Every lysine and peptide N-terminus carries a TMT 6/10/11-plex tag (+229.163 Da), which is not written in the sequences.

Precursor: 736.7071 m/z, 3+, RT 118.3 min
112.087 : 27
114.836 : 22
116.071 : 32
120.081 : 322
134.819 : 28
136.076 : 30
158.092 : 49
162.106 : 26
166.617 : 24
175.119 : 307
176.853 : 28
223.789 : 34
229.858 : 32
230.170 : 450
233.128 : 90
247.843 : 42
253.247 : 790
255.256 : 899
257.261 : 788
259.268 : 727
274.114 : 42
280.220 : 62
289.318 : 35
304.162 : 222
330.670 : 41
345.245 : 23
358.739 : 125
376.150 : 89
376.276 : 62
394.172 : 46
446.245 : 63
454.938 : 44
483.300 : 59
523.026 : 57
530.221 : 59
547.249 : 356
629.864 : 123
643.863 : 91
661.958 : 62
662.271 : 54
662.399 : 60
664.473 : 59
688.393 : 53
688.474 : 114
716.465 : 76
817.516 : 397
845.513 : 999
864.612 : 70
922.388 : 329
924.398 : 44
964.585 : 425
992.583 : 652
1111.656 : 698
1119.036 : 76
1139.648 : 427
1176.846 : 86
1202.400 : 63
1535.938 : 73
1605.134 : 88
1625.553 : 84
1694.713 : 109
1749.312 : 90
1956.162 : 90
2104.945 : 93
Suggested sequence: KEEFFFPYDNEER (prob. 99%)
Molecular formula: C97[13C]8H148N20[15N]2O30; Bonds covered: 9 of 12; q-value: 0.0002; From protein: p54 protein (p54, O49927); Order not shown by the fragments: K1-E2, P7-Y8, N10-E11
Peak labels:
  175.119 y1
  304.162 y2
  547.249 y4
  662.271 y5
  922.388 y7
  716.465 b2
  358.739 b2^2+
  845.513 b3
  992.583 b4
  1139.648 b5
  643.863 b6^2+
  158.092 y1-17
  530.221 y4-17
  688.474 a2
  817.516 a3
  964.585 a4
  1111.656 a5
  376.150 internal PYD
  112.087 imm R-17
  120.081 imm F
  136.076 imm Y
  230.170 whole tag

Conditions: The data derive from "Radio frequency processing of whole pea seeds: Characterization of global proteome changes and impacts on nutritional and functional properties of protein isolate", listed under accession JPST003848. Sample organism: Lathyrus oleraceus subsp. oleraceus. Sample details: material: seed protein isolate. Digested with trypsin. Data acquired on Q Exactive.